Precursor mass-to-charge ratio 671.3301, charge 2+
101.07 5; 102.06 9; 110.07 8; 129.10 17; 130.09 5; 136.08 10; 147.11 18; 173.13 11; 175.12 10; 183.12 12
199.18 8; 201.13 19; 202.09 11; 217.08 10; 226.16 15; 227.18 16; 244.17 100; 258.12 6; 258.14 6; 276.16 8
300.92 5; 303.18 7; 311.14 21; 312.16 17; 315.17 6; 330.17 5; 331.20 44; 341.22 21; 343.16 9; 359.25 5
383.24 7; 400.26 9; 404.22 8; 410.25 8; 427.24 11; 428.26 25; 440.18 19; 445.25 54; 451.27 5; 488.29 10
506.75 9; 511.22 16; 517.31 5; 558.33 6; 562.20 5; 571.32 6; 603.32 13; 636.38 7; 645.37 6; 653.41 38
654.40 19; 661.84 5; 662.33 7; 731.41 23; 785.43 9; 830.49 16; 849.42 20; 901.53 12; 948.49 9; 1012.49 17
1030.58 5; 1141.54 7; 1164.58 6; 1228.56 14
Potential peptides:
1. ISEYGM[+15.9949]QLQEK [0.99]
Mods: oxidation on M6
Chemical formula: C57H92N14O21S
Calculated monoisotopic mass: 1340.6282 Da
Error: +13.0 ppm
Matched intensity: 27%
Cleavages seen: 9 of 10
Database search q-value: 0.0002
Protein's organism: Carnobacterium maltaromaticum
Fragment assignments: 101.07 imm(Q); 102.06 imm(E); 129.10 y1-H2O; 130.09 y1-NH3; 136.08 imm(Y); 147.11 y1; 173.13 a2; 183.12 b2-H2O; 201.13 b2; 276.16 y2; 312.16 b3-H2O; 330.17 b3; 404.22 y3; 506.75 y8^2; 517.31 y4; 645.37 y5; 785.43 y7-CH4SO; 849.42 y7; 948.49 y8-CH4SO; 1012.49 y8; 1141.54 y9; 1228.56 y10

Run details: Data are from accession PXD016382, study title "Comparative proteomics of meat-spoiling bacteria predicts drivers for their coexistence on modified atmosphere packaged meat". Recorded for this sample: material: bacterial cells; medium: meat simulation medium; time: exponential growth phase. The proteins were cleaved with trypsin. Acquisition: HCD on Q Exactive HF-X.